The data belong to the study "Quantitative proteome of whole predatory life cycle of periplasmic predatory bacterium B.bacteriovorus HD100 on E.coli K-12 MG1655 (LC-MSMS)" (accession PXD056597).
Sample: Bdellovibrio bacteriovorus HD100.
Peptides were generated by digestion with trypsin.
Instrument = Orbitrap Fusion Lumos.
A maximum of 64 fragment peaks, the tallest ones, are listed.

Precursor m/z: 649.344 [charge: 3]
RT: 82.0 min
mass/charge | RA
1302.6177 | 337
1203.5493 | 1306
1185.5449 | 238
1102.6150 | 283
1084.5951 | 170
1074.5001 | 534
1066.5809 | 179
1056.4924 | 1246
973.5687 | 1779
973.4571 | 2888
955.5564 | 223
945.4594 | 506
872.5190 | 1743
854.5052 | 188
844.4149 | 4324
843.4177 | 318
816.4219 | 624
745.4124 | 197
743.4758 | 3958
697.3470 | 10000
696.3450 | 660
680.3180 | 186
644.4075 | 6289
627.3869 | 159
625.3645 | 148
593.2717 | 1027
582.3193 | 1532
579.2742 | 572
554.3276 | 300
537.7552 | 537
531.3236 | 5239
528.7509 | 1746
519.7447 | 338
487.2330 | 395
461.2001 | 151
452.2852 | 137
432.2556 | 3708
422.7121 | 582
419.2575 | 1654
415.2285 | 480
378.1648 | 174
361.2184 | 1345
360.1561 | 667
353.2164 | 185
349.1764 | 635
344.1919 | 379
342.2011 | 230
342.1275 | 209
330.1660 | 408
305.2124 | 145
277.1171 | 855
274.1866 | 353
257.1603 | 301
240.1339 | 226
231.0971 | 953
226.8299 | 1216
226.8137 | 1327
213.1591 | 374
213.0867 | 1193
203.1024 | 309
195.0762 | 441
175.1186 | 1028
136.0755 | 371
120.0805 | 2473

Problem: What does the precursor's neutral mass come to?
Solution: In daltons, 1945.010, from (m/z − 1.00728) × 3.

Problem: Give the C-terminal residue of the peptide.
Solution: Residue: arginine (R).

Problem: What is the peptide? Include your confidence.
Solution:
- (tmtpro)-NYDFETEVLVASVR, confident, 99%

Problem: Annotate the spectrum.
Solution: b3+ at 697.35, y6+ at 644.41, y5+ at 531.32, b4+ at 844.41, y7+ at 743.48, y4+ at 432.26, b5+ at 973.46, F immonium at 120.08, y9+ at 973.57, y8+ at 872.52, b1+ at 419.26, b2+ at 582.32, y3+ at 361.22, b7+ at 1203.55, b6-H2O+ at 1056.49, internal-ET-H2O at 213.09, y1+ at 175.12, internal-ET at 231.10, internal-FE at 277.12, internal-FET-H2O at 360.16, a4+ at 816.42, b6+ at 1074.50, a5+ at 945.46, y4-NH3+ at 415.23, internal-TEV at 330.17, y3-NH3+ at 344.19, internal-VL at 213.16, Y immonium at 136.08, y2+ at 274.19, b8+ at 1302.62, internal-ET-CO at 203.10, y2-NH3+ at 257.16, a2+ at 554.33, y10+ at 1102.62, b7-H2O+ at 1185.54, internal-EVL at 342.20, y9-H2O+ at 955.56, y8-H2O+ at 854.51, b3-NH3+ at 680.32, internal-FET at 378.16, y10-H2O+ at 1084.60, y6-NH3+ at 627.39, intact tag at 305.21

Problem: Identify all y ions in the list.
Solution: y1, y2, y3, y4, y5, y6, y7, y8, y9 and y10.